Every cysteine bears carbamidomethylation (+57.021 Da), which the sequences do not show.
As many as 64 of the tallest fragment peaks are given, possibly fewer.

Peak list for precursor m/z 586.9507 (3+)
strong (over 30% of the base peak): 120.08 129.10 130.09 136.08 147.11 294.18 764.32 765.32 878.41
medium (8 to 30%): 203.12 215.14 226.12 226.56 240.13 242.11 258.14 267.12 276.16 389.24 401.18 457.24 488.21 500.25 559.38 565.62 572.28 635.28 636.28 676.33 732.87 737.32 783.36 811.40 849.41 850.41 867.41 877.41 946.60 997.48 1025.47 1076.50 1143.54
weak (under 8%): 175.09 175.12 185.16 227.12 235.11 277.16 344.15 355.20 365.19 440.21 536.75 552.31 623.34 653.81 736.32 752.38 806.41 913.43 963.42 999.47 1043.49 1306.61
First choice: M[+15.9949]FINRDVDEAYLEK
ID confidence: confident
Modified residues: oxidation on M1
Theoretical neutral mass: 1757.8294 Da
Error: +0.5 ppm
Intensity explained: 45%
Backbone bonds with an ion: 10 of 13
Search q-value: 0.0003
Taxon: Fervidobacterium pennivorans
Precursor neutral mass: 1757.830 Da
Labelled peaks: imm F at 120.08; y1-H2O at 129.10; y1-NH3 at 130.09; imm Y at 136.08; y1 at 147.11; y2-H2O at 258.14; a2 at 267.12; y2 at 276.16; y3 at 389.24; y4 at 552.31; p-CH4SO+++ at 565.62; y5 at 623.34; y11++ at 676.33; y12++ at 732.87; y6 at 752.38; y13++ at 806.41; y7-H2O at 849.41; y7 at 867.41; b11-CH4SO at 1306.61
Another precursor seems to contribute: SREDFEIFK, 2+, precursor 585.79. Ions: y2 at 294.18; b4 at 488.21; b5 at 635.28; b6 at 764.32; b7 at 877.41

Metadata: This sample is of Fervidobacterium pennivorans DSM 9078 origin. Conditions of this sample: strain: DSM 9078; genome: CP003260. The peptides come from proteins digested with trypsin. Spectrometer: Orbitrap Exploris 480.